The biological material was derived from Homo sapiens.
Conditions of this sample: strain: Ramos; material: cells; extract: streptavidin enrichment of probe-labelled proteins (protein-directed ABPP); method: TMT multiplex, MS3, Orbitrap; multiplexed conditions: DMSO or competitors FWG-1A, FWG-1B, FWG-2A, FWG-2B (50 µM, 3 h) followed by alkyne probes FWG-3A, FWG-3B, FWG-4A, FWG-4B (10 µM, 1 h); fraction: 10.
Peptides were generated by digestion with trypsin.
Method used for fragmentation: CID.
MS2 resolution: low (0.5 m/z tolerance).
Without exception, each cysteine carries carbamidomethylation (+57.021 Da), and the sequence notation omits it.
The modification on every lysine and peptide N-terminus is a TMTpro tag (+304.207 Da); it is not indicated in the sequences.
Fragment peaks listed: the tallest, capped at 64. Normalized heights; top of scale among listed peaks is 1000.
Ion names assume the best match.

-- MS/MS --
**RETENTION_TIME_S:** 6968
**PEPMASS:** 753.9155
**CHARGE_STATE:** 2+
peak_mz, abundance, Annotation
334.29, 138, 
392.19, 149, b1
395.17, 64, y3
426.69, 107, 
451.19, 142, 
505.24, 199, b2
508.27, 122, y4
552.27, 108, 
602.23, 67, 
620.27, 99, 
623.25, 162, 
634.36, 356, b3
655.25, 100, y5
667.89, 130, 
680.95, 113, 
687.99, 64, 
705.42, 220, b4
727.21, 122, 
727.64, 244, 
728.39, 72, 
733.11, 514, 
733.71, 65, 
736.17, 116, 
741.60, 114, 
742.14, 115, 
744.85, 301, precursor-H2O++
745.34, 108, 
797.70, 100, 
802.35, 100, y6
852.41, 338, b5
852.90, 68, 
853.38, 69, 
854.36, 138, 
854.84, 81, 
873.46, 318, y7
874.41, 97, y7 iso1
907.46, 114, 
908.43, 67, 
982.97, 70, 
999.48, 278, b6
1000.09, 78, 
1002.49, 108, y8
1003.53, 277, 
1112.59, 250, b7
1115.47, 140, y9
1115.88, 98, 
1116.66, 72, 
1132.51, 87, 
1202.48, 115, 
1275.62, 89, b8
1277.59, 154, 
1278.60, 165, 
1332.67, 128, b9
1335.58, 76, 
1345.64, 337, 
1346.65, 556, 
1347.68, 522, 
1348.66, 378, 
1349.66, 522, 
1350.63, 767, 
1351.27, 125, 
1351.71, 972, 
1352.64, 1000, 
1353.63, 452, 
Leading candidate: SLEAFFLYGR, probability 99%
Share of listed intensity explained: 25%; Species: Homo sapiens; Neutral mass: 1505.816 Da